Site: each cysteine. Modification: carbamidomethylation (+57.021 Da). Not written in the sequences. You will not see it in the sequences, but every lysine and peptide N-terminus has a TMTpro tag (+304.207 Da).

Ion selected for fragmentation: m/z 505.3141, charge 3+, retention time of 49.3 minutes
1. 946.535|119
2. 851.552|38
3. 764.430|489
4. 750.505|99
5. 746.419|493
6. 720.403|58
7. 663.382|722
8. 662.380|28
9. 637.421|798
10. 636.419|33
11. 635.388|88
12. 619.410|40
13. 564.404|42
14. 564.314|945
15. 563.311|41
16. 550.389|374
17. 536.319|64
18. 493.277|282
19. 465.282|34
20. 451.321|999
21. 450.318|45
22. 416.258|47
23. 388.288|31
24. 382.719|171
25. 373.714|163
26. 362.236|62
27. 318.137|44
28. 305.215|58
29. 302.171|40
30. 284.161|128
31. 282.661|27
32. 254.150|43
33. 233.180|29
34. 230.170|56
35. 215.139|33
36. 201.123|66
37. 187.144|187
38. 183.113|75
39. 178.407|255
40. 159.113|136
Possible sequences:
* GMAVTISVK | 0.99
PTMs: only the fixed ones | Molecular formula: C55[13C]14H122N12[15N]4O18S | Calculated mass: 1512.9195 Da | Error: +0.7 ppm | Bond coverage: 8 of 8 | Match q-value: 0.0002 | Protein match: Interleukin-18 (IL18, Q14116) | Organism: Homo sapiens | Neutral mass: 1512.920 Da | Order not fixed by the main ion series: none
Peaks accounted for:
ion	m/z
VT-H2O internal	183.113
TI-CO internal	187.144
VT internal	201.123
TI internal	215.139
TIS-H2O internal	284.161
TIS internal	302.171
intact tag	305.215
b1	362.236
y1	451.321
a2	465.282
b2	493.277
a3	536.319
y2	550.389
b3	564.314
y3-H2O	619.410
a4	635.388
y3	637.421
b4	663.382
b5-H2O	746.419
y4	750.505
b5	764.430
y5	851.552
b7-H2O	946.535

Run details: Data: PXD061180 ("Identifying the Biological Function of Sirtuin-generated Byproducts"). Origin (species): Homo sapiens. Sample conditions: strain: HCT116; material: cell lysate; extract: soluble fraction after 48-58 °C heat gradient; multiplexed treatments: water control, O-acetyl-ADP-ribose, ADP-ribose, nicotinamide, NAD, AMP (1 mM each). The peptides result from digestion with trypsin. Fragment spectra were generated by HCD and measured on Orbitrap Fusion Lumos.